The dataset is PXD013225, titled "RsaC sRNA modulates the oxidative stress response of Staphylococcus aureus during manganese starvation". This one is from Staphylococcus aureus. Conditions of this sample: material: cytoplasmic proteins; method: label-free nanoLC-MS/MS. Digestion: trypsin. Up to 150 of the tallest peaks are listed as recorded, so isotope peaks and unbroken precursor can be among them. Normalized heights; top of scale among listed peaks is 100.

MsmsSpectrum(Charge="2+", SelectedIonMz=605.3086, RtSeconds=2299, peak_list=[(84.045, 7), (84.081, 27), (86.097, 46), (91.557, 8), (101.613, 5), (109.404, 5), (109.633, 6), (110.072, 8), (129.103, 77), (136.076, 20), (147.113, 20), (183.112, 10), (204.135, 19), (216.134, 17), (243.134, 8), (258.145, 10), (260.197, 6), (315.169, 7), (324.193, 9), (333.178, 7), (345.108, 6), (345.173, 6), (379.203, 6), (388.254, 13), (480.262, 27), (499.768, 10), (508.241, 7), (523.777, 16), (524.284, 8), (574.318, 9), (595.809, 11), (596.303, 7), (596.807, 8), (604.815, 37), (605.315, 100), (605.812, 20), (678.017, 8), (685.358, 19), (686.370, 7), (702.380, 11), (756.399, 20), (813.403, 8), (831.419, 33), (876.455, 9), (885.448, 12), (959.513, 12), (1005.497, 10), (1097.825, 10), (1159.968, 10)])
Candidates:
* YSKEQADLQK (99%)
Theoretical neutral mass: 1208.6037 Da; Precursor mass error: -0.9 ppm; Share of listed intensity explained: 53%; Backbone bonds with an ion: 7 of 9; Source protein: Peptide chain release factor 1 (prfA, P66018); Location: 34-43; Organism: Staphylococcus aureus; Order taken from the database: A6-D7, L8-Q9
Peaks accounted for: y1 (147.113); y3 (388.254); y5 (574.318); y6 (702.380); y7 (831.419); y8 (959.513); y8^2 (480.262); y9^2 (523.777); b3 (379.203); b4 (508.241); y1-18 (129.103); y2-17 (258.145); y6-17 (685.358); y7-18 (813.403); b6-18^2 (345.173); parent-18^2 (596.303); internal-SK (216.134); immonium E-18 (84.045); immonium K-17 (84.081); immonium L/I (86.097); immonium Y (136.076); y9^2 isotope (524.284); parent-18^2 isotope (596.807)